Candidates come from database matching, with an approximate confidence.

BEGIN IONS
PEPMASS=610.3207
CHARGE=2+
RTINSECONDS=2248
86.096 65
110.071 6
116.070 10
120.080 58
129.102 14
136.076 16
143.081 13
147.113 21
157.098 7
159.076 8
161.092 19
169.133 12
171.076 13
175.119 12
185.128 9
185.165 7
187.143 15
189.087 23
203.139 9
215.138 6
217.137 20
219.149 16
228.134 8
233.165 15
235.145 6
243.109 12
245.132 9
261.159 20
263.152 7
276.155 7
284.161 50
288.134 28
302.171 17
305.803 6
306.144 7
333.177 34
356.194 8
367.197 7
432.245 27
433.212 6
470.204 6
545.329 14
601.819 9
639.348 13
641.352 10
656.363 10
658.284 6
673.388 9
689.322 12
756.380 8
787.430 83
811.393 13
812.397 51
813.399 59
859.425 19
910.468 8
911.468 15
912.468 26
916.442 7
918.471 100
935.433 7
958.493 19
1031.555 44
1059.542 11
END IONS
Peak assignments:
86.096,immonium L/I
129.102,y1-H2O
147.113,y1
157.098,int(VG)
161.092,a2
171.076,b2-H2O
187.143,int(TL-CO)
189.087,b2
215.138,int(TL)
217.137,int(LM-CO)
243.109,int(NQ)
245.132,int(LM)
276.155,y2
284.161,b3-H2O
302.171,b3
333.177,y3
356.194,int(NQL)
432.245,y4
433.212,b4
545.329,y5
656.363,y6-NH3
658.284,b6-NH3
673.388,y6
787.430,y7
918.471,y8
1031.555,y9
Match: STLMNQLVGEK 99%
Modifications: none | Elemental formula: C51H90N14O18S | Calculated mass: 1218.6278 Da | Precursor mass error: -0.8 ppm | Intensity explained: 53% | Protein: GTPase Era (era, A0A2D3LJE4) | Residues: 18-28 | Organism: Prevotella intermedia | Precursor neutral mass: 1218.627 Da | Order taken from the database: S1-T2

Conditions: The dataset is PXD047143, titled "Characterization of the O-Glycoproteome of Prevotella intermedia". The sample under study is from Prevotella intermedia ATCC 25611 = DSM 20706. The sample: strain: ATCC 25611. Peptides were produced with trypsin as the protease. Source instrument: Orbitrap Fusion Lumos.